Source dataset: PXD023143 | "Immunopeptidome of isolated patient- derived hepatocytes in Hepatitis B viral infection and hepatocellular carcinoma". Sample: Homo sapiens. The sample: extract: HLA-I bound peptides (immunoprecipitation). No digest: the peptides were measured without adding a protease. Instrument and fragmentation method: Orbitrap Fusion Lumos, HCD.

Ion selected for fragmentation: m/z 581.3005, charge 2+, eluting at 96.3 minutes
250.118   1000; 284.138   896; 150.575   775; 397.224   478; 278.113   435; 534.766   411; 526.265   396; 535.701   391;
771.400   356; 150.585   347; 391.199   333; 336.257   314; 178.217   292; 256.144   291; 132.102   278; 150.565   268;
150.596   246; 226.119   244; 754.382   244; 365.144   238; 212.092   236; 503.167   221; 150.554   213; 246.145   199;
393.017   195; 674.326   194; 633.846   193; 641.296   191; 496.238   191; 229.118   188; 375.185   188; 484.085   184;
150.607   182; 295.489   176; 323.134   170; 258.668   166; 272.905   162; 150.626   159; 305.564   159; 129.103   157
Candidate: NYIPWIENI
Match probability: 0.99
Next best: nothing close
Mods: none | Calculated monoisotopic mass: 1160.5866 Da | Mass error: -0.1 ppm | Share of listed intensity explained: 36% | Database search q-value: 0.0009 | Precursor neutral mass: 1160.586 Da
Peaks accounted for: 132.10 (y1); 229.12 (y2-NH3); 246.15 (y2); 250.12 (a2); 278.11 (b2); 375.19 (y3); 391.20 (b3); 397.22 (int IPW); 526.27 (int PWIE); 674.33 (b5); 754.38 (y6-NH3); 771.40 (y6)